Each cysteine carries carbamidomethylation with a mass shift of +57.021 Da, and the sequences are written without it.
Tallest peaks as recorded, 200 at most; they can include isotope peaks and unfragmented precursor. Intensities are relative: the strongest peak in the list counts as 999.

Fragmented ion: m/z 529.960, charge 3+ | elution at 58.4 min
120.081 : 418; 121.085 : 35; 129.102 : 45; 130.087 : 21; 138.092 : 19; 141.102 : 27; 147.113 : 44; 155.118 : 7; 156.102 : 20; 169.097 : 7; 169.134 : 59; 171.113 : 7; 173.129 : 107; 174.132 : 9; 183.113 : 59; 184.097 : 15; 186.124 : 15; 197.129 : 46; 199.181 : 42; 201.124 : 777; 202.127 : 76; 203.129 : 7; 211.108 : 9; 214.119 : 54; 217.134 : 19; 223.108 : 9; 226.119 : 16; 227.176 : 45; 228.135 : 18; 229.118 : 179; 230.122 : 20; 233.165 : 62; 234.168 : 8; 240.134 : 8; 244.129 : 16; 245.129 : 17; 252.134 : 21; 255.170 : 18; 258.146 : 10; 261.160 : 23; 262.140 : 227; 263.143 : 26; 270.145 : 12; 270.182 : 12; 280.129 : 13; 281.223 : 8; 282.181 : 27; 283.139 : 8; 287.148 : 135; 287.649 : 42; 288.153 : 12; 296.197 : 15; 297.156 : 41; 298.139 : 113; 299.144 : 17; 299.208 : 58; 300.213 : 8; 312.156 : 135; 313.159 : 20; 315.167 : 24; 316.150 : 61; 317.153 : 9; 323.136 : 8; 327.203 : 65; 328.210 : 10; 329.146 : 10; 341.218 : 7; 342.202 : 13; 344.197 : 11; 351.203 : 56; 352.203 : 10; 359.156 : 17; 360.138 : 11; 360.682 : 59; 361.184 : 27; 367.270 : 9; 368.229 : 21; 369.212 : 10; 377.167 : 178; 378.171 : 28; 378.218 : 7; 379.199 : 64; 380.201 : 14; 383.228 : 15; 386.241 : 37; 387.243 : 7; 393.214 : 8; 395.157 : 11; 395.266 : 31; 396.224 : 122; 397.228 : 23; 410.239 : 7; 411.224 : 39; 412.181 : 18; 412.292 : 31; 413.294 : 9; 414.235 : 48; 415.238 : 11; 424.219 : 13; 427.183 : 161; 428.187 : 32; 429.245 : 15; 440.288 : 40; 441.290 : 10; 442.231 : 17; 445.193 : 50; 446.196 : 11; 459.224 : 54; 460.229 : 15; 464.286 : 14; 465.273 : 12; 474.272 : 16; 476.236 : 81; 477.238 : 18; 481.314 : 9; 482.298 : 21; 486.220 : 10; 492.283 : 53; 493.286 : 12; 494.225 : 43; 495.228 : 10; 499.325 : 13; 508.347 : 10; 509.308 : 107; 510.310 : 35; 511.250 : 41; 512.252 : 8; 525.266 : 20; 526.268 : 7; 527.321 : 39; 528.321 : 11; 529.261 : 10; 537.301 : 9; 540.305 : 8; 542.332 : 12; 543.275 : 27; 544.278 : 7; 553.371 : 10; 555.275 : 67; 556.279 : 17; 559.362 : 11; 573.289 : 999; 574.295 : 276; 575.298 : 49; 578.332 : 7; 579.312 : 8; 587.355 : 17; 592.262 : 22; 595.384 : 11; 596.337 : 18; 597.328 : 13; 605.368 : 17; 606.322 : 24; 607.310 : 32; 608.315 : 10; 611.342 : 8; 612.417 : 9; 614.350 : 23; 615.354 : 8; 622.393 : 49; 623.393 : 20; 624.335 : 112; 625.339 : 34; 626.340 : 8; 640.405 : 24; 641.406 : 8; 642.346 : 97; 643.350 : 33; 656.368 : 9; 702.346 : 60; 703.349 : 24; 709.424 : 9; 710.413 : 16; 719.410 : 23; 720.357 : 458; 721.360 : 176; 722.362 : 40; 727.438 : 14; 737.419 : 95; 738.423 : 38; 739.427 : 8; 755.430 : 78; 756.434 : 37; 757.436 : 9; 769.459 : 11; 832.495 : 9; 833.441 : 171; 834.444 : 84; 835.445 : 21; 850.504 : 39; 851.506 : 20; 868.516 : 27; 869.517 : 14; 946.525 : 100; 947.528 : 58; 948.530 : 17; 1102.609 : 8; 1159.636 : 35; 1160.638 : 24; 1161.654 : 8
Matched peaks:
120.08 → F immonium
121.09 → F immonium+i
129.10 → y1-H2O
130.09 → y1-NH3
147.11 → y1
169.13 → int. PV-CO
171.11 → int. LG
197.13 → int. PV
199.18 → int. LL-CO
201.12 → a2
202.13 → a2+i
203.13 → a2+2i
211.11 → b2-H2O
214.12 → int. GGV
217.13 → int. FP-CO
227.18 → int. LL
228.14 → int. LGG
229.12 → b2
230.12 → b2+i
233.17 → int. LF-CO
234.17 → int. LF-CO+i
240.13 → int. SLG-H2O
244.13 → y2-H2O
245.13 → int. FP
258.15 → int. SLG
261.16 → int. LF
262.14 → y2
263.14 → y2+i
270.18 → int. GVL
287.15 → y5²⁺
287.65 → y5²⁺+i
288.15 → y5²⁺+2i
298.14 → b3-H2O
299.14 → b3-H2O+i
312.16 → int. PVD
313.16 → int. PVD+i
315.17 → int. SLGG
316.15 → b3
317.15 → b3+i
327.20 → int. LGGV
328.21 → int. LGGV+i
344.20 → int. FPV
359.16 → y3-H2O
360.14 → y3-NH3
360.68 → y6²⁺
361.18 → y6²⁺+i
377.17 → y3
378.17 → y3+i
411.22 → b4-H2O
427.18 → int. PVDD
428.19 → int. PVDD+i
459.22 → int. FPVD
460.23 → int. FPVD+i
476.24 → y4
477.24 → y4+i
525.27 → b6-H2O
526.27 → b6-H2O+i
543.28 → b6
544.28 → b6+i
555.28 → y5-H2O
556.28 → y5-H2O+i
573.29 → y5
574.30 → y5+i
575.30 → y5+2i
614.35 → a7
615.35 → a7+i
624.34 → b7-H2O
625.34 → b7-H2O+i
626.34 → b7-H2O+2i
642.35 → b7
643.35 → b7+i
702.35 → y6-H2O
703.35 → y6-H2O+i
720.36 → y6
721.36 → y6+i
722.36 → y6+2i
727.44 → a8
737.42 → b8-H2O
738.42 → b8-H2O+i
739.43 → b8-H2O+2i
755.43 → b8
756.43 → b8+i
757.44 → b8+2i
833.44 → y7
834.44 → y7+i
835.45 → y7+2i
850.50 → b9-H2O
851.51 → b9-H2O+i
868.52 → b9
869.52 → b9+i
946.53 → y8
947.53 → y8+i
948.53 → y8+2i
1102.61 → y10
1159.64 → y11
1160.64 → y11+i
Interpretation: DLSLGGVLLFPVDDK - secure
PTMs: none; Elemental formula: C73H118N16O23; Calculated mass: 1586.8556 Da; Matched intensity: 76%; Protein match: Chromodomain-helicase-DNA-binding protein 1-like (CHD1L, Q86WJ1); Position in protein: 774-788

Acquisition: Species: Homo sapiens. Protein cleavage by trypsin. The fragmentation method was HCD.